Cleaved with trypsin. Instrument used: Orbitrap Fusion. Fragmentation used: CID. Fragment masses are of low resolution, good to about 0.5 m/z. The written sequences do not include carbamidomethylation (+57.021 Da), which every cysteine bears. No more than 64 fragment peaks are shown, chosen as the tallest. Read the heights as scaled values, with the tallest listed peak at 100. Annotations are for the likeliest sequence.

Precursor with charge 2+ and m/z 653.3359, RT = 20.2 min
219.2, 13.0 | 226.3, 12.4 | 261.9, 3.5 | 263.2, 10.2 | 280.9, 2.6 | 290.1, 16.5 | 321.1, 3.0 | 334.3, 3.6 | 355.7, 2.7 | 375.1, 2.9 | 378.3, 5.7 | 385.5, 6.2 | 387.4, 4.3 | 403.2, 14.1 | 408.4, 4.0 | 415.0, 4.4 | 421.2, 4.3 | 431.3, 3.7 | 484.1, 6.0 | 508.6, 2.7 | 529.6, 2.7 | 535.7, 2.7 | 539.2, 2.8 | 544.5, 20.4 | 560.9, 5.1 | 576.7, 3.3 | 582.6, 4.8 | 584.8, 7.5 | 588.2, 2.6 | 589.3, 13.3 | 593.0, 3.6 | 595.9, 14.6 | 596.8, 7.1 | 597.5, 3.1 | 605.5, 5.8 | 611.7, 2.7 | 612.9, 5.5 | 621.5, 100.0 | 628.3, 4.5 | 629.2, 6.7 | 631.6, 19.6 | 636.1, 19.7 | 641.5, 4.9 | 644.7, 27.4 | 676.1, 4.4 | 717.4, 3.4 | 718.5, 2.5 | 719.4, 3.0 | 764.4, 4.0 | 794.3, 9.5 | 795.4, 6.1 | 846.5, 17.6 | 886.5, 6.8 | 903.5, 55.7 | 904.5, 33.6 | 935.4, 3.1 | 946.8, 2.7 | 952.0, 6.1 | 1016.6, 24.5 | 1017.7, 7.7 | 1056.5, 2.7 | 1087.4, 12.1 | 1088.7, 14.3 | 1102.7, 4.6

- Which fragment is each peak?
  y9 = 903.5, y9 iso1 = 904.5, parent-H2O++ = 644.7, y10 = 1016.6, y11++ = 544.5, y8 = 846.5, b3 = 290.1, b4 or y4 = 403.2, b6 = 589.3, b2 = 219.2, y11 = 1087.4, y10 iso1 = 1017.7, b11 = 1102.7, y7 = 717.4

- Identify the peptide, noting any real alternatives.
  M[Oxidation]AALGEENAKAGK
Probability correct: 99%

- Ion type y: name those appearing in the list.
  y7, y8, y9, y10 and y11.

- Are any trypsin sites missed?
  The chain stayed uncut after K10, which makes 1.

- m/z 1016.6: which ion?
  Identity of m/z 1016.6: y10 - the last 10 residues (LGEENAKAGK), charge 1+.